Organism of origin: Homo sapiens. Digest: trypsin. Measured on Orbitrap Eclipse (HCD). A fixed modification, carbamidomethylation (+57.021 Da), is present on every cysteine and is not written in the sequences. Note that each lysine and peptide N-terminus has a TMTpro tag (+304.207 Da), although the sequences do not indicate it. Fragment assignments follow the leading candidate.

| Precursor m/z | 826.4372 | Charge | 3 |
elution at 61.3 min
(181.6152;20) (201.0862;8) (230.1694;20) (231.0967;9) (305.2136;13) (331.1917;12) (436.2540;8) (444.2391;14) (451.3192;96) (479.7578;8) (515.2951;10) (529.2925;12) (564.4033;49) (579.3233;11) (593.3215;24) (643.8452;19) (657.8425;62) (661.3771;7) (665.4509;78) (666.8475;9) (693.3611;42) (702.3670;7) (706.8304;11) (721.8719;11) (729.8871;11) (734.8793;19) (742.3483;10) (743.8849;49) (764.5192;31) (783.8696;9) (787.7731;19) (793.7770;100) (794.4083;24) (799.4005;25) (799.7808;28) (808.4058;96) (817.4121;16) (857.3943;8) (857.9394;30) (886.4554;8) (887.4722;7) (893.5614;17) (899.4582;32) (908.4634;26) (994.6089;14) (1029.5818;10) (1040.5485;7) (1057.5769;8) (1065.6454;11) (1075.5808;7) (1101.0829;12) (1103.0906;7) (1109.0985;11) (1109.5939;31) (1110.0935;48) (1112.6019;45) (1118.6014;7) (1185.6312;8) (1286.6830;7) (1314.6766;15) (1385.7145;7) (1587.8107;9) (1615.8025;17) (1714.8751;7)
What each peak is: 451.3192 is y1+; 564.4033 is y2+; 665.4509 is y3+; 764.5192 is y4+; 893.5614 is y5+; 994.6089 is y6+; 1065.6454 is y7+; 436.2540 is b1+; 706.8304 is b9++; 742.3483 is b10++; 857.3943 is b12++; 661.3771 is b3-H3PO4+; 331.1917 is b3-H3PO4++; 887.4722 is b5-H3PO4+; 444.2391 is b5-H3PO4++; 479.7578 is b6-H3PO4++; 1057.5769 is b7-H3PO4+; 529.2925 is b7-H3PO4++; 1185.6312 is b8-H3PO4+; 593.3215 is b8-H3PO4++; 1314.6766 is b9-H3PO4+; 657.8425 is b9-H3PO4++; 1385.7145 is b10-H3PO4+; 693.3611 is b10-H3PO4++; 743.8849 is b11-H3PO4++; 783.8696 is b11-H2O++; 1615.8025 is b12-H3PO4+; 808.4058 is b12-H3PO4++; 1714.8751 is b13-H3PO4+; 857.9394 is b13-H3PO4++; 908.4634 is b14-H3PO4++; 793.7770 is precursor-H3PO4+++; 201.0862 is int(EA); 231.0967 is int(TE); 305.2136 is whole tag
Proposed sequence: MS[+79.9663]RPEAVQEATEVTLK
Confidence: very strong
Also possible: none in contention
Modifications: phosphorylation on S2
Cleavages seen: 8 of 15
Protein match: Protein AHNAK2 (AHNAK2, Q8IVF2)
Location: 101-116